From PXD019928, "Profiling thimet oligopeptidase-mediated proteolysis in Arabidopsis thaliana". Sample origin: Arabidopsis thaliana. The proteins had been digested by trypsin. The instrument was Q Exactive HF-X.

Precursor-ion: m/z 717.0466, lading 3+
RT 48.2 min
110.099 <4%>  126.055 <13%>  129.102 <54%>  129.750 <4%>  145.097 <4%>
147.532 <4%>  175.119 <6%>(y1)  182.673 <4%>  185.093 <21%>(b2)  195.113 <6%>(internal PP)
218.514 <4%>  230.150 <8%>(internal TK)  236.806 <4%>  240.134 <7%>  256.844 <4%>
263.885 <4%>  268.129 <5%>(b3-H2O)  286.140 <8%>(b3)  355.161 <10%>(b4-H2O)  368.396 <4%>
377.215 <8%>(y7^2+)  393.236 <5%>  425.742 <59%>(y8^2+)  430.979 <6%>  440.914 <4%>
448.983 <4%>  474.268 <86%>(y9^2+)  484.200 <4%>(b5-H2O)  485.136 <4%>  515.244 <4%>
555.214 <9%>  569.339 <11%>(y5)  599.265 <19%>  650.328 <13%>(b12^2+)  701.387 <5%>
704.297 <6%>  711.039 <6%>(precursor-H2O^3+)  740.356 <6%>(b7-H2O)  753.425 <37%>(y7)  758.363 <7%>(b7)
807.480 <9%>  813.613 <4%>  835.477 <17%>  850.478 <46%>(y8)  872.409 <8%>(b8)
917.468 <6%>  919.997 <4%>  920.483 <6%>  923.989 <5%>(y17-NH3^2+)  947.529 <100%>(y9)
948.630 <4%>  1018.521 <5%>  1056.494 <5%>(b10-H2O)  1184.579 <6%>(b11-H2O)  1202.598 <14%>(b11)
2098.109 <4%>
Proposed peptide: [Acetyl]-AATSEKQNTTKPPPSPSPLR
Assignment confidence: fairly confident
Share of listed intensity explained: 67% | Bond coverage: 9 of 19 | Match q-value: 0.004 | Source protein: UDP-glucuronic acid decarboxylase 3 (UXS3, Q9FIE8) | Residues: 2-21 | Precursor neutral mass: 2148.118 Da | Order not fixed by the main ion series: A1-A2, S4-Q7, T9-K11, P14-S15, P16-L19